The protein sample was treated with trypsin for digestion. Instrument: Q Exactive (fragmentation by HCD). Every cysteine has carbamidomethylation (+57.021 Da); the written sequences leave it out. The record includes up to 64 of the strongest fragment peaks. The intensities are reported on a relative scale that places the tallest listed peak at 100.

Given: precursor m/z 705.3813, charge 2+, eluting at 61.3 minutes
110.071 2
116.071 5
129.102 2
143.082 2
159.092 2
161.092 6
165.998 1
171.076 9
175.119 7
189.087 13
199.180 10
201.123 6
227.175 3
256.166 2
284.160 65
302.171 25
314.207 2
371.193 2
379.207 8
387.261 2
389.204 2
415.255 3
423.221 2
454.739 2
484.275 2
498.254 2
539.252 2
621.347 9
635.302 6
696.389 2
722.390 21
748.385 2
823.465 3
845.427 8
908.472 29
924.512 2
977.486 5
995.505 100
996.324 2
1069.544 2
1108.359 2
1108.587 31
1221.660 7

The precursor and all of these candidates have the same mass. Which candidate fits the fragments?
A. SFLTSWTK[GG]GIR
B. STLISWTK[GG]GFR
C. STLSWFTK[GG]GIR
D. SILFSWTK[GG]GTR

The answer is B. Series b and y, matched ions: 1 for A, 12 for B, 6 for C and 3 for D.

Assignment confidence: 99%
Ion assignments: 175.119 is y1, 379.207 is y3, 621.347 is y4, 722.390 is y5, 908.472 is y6, 454.739 is y6^2+, 995.505 is y7, 498.254 is y7^2+, 1108.587 is y8, 189.087 is b2, 302.171 is b3, 415.255 is b4, 977.486 is y7-18, 171.076 is b2-18, 284.160 is b3-18, 484.275 is b5-18, 161.092 is a2, 387.261 is a4, 199.180 is internal-LI-28, 201.123 is internal-IS, 227.175 is internal-LI, 314.207 is internal-LIS, 159.092 is immonium W